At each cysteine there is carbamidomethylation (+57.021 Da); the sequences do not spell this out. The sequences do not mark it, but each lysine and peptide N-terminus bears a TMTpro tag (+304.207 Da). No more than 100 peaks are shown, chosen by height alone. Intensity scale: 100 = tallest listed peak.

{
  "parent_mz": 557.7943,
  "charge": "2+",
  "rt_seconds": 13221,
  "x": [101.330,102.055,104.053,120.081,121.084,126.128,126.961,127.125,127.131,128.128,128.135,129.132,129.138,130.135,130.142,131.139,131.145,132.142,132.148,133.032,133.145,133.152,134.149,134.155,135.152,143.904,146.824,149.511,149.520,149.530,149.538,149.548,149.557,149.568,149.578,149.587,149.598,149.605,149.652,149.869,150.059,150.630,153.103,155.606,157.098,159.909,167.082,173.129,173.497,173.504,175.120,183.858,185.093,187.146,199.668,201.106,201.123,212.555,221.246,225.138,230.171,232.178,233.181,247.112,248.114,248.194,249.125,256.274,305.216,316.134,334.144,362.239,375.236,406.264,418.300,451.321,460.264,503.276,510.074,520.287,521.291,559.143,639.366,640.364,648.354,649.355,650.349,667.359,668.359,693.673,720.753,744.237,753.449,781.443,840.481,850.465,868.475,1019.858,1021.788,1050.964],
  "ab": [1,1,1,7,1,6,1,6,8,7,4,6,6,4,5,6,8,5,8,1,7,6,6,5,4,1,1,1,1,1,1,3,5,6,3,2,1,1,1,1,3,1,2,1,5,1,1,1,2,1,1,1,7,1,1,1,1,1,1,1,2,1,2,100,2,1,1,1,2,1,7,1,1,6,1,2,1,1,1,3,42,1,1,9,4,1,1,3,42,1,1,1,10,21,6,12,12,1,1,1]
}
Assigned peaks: [(104.053, "Imm-M"), (120.081, "Imm-F"), (121.084, "Imm-F iso1"), (126.128, "reporter ion"), (127.125, "reporter ion"), (127.131, "reporter ion"), (128.128, "reporter ion"), (128.135, "reporter ion"), (129.132, "reporter ion"), (129.138, "reporter ion"), (130.135, "reporter ion"), (130.142, "reporter ion"), (131.139, "reporter ion"), (131.145, "reporter ion"), (132.142, "reporter ion"), (132.148, "reporter ion"), (133.145, "reporter ion"), (133.152, "reporter ion"), (134.149, "reporter ion"), (134.155, "reporter ion"), (135.152, "reporter ion"), (157.098, "SP-CO internal"), (167.082, "SP-H2O internal"), (173.129, "LS-CO internal"), (185.093, "SP internal"), (201.123, "LS internal"), (247.112, "y2"), (248.114, "y2 iso1"), (305.216, "intact tag"), (316.134, "y3-H2O"), (334.144, "y3"), (406.264, "b1"), (503.276, "b2-H2O"), (521.291, "b2"), (640.364, "a3"), (650.349, "b3-H2O"), (668.359, "b3"), (753.449, "a4"), (781.443, "b4"), (840.481, "a5"), (850.465, "b5-H2O"), (868.475, "b5")]
Assignment: TDFLSPM, 95%
Calculated mass: 1113.5701 Da
Precursor mass error: +3.5 ppm
Share of listed intensity explained: 84%
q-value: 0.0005
Taxon: Mus musculus

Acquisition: Material from Mus musculus was analysed. Cells lysed in 2% SDS/TCEP buffer with protease and phosphatase inhibitors, boiled, clarified; protein digested and analysed by LC-MS/MS on an Orbitrap Fusion, likely isobaric-labelled multiplexes with peptide fractions. Protein digestion was performed with trypsin. The instrument in this experiment was Orbitrap Fusion; ions were fragmented by HCD.